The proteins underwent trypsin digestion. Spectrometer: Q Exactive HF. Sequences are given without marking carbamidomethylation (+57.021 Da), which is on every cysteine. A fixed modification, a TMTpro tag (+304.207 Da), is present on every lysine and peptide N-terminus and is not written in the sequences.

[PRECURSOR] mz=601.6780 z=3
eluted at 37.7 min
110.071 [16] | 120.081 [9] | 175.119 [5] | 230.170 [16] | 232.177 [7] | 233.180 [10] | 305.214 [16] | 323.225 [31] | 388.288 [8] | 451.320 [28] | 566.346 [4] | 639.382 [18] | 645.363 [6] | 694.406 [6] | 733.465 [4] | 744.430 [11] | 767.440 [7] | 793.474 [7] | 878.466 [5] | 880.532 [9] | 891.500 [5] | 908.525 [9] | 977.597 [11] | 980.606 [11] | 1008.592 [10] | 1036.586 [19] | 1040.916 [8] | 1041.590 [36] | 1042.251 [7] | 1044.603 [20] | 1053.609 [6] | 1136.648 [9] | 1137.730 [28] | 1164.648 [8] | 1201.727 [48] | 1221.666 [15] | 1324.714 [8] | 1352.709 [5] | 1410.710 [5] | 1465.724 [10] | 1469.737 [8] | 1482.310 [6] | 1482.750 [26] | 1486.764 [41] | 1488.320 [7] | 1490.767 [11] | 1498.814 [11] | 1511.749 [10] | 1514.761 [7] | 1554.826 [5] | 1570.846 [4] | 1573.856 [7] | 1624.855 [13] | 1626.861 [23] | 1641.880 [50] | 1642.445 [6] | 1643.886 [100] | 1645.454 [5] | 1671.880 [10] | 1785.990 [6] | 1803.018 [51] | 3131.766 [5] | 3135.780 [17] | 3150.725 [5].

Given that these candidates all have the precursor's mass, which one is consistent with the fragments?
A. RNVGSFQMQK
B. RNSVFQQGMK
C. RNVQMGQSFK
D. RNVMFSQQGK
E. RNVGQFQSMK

Option B: RNSVFQQGMK. Matching the b and y ions to the spectrum gives 2 for A, 8 for B, 2 for C, 2 for D and 3 for E.

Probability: 99%
Ion assignments:
y1: 451.320
y3: 639.382
y4: 767.440
b5: 908.525
b6: 1036.586
b7: 1164.648
b8: 1221.666
b9: 1352.709
y5-NH3: 878.466
b3-NH3: 645.363
b4-NH3: 744.430
b5-NH3: 891.500
a5: 880.532
a6: 1008.592
a7: 1136.648
a9: 1324.714
parent: 1803.018
imm. F: 120.081
cleaved tag: 305.214